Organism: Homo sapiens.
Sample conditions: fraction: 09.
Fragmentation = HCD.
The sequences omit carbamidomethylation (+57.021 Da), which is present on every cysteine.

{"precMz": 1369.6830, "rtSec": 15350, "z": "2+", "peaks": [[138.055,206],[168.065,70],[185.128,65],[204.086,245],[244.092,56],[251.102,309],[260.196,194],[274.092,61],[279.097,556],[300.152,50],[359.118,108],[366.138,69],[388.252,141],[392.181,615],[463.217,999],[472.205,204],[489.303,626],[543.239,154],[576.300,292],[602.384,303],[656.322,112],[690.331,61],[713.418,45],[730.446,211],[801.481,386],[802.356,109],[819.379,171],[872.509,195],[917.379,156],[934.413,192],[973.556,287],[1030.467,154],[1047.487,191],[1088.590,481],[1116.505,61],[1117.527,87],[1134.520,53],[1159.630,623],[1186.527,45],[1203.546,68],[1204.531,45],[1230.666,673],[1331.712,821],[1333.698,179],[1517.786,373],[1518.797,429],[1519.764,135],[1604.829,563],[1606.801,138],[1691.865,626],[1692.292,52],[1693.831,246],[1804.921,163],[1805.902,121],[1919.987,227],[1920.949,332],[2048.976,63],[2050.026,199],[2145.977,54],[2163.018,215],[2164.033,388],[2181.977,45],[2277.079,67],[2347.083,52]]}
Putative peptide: DYIALNEDLSSWTAADTAAQITQLK
Probability correct: 0.99
Mods: none
Elemental formula: C120H188N30O43
Error: +2.5 ppm
Backbone bonds with an ion: 22 of 24
Residues the ladder does not order: D1-Y2, L24-K25
Assigned peaks: 185.128 = internal IA; 244.092 = internal NE; 251.102 = a2; 260.196 = y2; 279.097 = b2; 359.118 = internal NED; 388.252 = y3; 392.181 = b3; 463.217 = b4; 472.205 = internal LNED; 489.303 = y4; 576.300 = b5; 602.384 = y5; 713.418 = y6-NH3; 730.446 = y6; 801.481 = y7; 802.356 = b7-NH3; 819.379 = b7; 872.509 = y8; 917.379 = b8-NH3; 934.413 = b8; 973.556 = y9; 1030.467 = b9-NH3; 1047.487 = b9; 1088.590 = y10; 1116.505 = b10-H2O; 1117.527 = b10-NH3; 1134.520 = b10; 1159.630 = y11; 1203.546 = b11-H2O; 1204.531 = b11-NH3; 1230.666 = y12; 1331.712 = y13; 1517.786 = y14; 1518.797 = y14 M+1; 1604.829 = y15; 1691.865 = y16; 1804.921 = y17; 1919.987 = y18; 2048.976 = y19; 2163.018 = y20; 2164.033 = y20 M+1